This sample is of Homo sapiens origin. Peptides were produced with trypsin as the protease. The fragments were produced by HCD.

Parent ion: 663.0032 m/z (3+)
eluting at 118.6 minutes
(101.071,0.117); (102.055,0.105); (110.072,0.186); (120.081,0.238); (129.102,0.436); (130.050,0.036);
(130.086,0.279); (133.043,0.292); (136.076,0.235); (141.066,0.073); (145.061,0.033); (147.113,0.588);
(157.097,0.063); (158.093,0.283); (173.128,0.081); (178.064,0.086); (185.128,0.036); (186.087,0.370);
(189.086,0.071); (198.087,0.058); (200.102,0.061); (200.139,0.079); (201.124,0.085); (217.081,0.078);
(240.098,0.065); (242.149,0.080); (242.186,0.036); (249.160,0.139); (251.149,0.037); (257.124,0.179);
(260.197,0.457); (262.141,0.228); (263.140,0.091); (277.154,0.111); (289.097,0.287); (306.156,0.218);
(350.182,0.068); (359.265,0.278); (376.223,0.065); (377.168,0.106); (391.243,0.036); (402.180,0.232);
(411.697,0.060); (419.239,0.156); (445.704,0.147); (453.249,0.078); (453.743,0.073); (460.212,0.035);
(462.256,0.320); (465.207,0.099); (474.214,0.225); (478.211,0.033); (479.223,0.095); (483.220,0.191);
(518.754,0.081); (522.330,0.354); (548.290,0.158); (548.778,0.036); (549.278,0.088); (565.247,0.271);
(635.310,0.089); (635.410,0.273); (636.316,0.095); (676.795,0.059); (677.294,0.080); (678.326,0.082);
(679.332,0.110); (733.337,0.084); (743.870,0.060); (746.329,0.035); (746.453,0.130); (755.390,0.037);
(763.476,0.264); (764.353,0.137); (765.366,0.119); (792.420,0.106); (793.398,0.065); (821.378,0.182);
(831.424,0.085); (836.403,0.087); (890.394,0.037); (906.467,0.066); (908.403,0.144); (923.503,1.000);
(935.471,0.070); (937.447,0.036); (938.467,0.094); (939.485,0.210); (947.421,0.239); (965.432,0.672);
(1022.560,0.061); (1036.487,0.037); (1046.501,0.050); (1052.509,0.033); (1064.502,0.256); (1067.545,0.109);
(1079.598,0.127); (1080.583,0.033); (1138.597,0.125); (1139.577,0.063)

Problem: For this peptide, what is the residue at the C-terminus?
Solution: Lysine (K)

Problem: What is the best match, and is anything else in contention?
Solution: PAHIESEGSGVC(cam)QLYVLK
Reliability: 0.99

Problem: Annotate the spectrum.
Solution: Imm-Q = 101.071; Imm-E = 102.055; Imm-H = 110.072; y1-H2O = 129.102; y1-NH3 = 130.086; Imm-C(cam) = 133.043; Imm-Y = 136.076; internal GS = 145.061; y1 = 147.113; internal GV = 157.097; internal ES-CO = 189.086; internal ES = 217.081; internal QL = 242.149; y2-H2O = 242.186; internal LY-CO = 249.160; internal HI = 251.149; y2 = 260.197; internal YV = 263.140; internal LY = 277.154; internal C(cam)Q = 289.097; b3 = 306.156; y3 = 359.265; internal LYV = 376.223; a4 = 391.243; b8-H2O++ = 402.180; b4 = 419.239; b9-H2O++ = 445.704; y7-NH3++ = 453.743; y7++ = 462.256; b10-H2O++ = 474.214; b10++ = 483.220; y4 = 522.330; b5 = 548.290; internal C(cam)QLY = 565.247; b6 = 635.310; y5 = 635.410; b13++ = 676.795; b13++ 13C = 677.294; b14++ = 733.337; y6-NH3 = 746.453; y6 = 763.476; b7 = 764.353; b8 = 821.378; b9-H2O = 890.394; y7-NH3 = 906.467; b9 = 908.403; y7 = 923.503; b10-H2O = 947.421; b10 = 965.432; y8 = 1022.560; b11-H2O = 1046.501; b11 = 1064.502; y9 = 1079.598

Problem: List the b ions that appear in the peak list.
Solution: b3, b4, b5, b6, b7, b8, b9, b10, b11, b13 and b14.

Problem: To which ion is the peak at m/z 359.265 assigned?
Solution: m/z 359.265 is due to y3, that is, the last 3 residues (VLK), charge 1+.

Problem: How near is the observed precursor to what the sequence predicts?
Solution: The mass error is -0.1 ppm, as the calculated m/z is 663.0033.

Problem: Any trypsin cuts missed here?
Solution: No missed cleavages.